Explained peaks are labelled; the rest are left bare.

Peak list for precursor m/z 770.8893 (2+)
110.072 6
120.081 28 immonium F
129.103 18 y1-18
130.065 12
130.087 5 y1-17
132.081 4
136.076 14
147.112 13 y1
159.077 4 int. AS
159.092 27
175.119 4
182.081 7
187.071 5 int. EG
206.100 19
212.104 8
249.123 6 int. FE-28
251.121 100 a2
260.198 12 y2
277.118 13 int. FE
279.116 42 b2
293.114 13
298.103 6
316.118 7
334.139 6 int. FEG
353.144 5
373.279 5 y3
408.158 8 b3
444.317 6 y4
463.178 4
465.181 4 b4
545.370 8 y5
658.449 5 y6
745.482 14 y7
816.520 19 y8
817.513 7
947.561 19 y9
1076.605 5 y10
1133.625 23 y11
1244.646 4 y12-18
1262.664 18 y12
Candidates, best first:
#1 MFEGEMASLTAILK (almost certain, 99%)
Modifications: none
Molecular formula: C68H113N15O21S2
Theoretical neutral mass: 1539.7677 Da
Precursor mass error: -2.4 ppm
Matched intensity: 73%
Bond coverage: 12 of 13
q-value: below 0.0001
Protein match: Ketosamine-3-kinase (FN3KRP, Q9HA64)
Residues: 51-64

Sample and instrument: Sample source (organism): Homo sapiens. Experimental condition: strain: HEK293; material: cell lysate; extract: GFP-Trap affinity pull-down. Cleaved with trypsin. MS/MS on Q Exactive HF-X, fragmentation by HCD.